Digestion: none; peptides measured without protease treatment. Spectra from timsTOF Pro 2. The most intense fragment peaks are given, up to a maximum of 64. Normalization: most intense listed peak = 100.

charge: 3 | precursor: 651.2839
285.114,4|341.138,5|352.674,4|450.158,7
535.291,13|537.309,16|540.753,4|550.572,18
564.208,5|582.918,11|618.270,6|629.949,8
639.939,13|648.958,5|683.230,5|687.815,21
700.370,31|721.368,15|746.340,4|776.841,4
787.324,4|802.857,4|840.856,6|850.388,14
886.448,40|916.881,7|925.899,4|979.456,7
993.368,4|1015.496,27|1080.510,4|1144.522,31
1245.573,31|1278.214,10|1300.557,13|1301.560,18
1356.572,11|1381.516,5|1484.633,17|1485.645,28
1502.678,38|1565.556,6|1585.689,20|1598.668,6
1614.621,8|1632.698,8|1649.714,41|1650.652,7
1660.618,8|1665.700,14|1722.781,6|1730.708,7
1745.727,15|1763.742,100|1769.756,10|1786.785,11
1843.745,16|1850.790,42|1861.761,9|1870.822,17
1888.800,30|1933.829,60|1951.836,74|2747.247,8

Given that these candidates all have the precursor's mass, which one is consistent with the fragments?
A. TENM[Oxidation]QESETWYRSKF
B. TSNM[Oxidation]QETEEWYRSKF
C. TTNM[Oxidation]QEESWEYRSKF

Which one? B, TSNM[Oxidation]QETEEWYRSKF. Compare the matched b and y ions: 6 for A, 14 for B and 6 for C.

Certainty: very strong
Fragment annotation: y13 1763.74; p 1951.84; y14 1850.79; y12 1649.71; y6 886.45; y11 1502.68; y8 1144.52; y9 1245.57; y5 700.37; y11-NH3 1485.65; y7 1015.50; y10++ 687.82; y12+++ 550.57; y4 537.31; y13-H2O 1745.73; internal YRSK 535.29; b14 1786.79; b14-NH3 1769.76; p-CH4SO+++ 629.95; y12-NH3 1632.70; b4 450.16; y14-H2O++ 916.88; b3-H2O 285.11; y14++ 925.90